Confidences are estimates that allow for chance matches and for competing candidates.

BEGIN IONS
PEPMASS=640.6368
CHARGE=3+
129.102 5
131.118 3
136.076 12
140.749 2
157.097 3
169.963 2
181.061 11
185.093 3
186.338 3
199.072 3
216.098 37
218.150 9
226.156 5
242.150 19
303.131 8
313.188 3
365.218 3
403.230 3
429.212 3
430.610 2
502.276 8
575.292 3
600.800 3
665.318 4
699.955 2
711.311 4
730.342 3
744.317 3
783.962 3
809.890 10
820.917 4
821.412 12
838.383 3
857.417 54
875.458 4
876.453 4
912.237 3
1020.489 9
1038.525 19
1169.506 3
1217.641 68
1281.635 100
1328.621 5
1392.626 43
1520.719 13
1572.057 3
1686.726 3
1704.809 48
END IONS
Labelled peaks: y2 (218.15), y3 (365.22), y4 (502.28), y7 (857.42), y7^2 (429.21), y8 (1020.49), y11 (1392.63), y12 (1520.72), y14 (1704.81), b2 (216.10), b3 (303.13), y1-H2O (129.10), b2-NH3 (199.07), int. SP-CO (157.10), int. SP (185.09), int. PK (226.16), int. SPK (313.19), int. PEEHFA (711.31), imm Y (136.08)
Best candidate: SQSPKPQM(ox)YPEEHFAK
Certainty: 99%
Mods: oxidation on M8 | Calculated mass: 1918.8883 Da | Mass error: +0.1 ppm | Matched intensity: 47% | Cleavages seen: 9 of 15 | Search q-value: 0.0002 | Protein's organism: Trichoplusia ni | Observed mass: 1918.889 Da

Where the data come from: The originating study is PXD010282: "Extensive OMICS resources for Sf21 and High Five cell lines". Species listed for the study: Spodoptera frugiperda and Trichoplusia ni. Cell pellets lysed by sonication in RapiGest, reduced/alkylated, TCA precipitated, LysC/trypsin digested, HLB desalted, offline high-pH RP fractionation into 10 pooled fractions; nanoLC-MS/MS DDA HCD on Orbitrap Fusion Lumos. Sample details: strain: High Five; material: cells; extract: tryptic peptides, high pH reversed-phase prefractionated; method: MaxQuant Andromeda peak list, HCD FTMS. Protease: trypsin. Peaks come from MaxQuant's processed lists, in which most multiply charged fragments are given as 1+.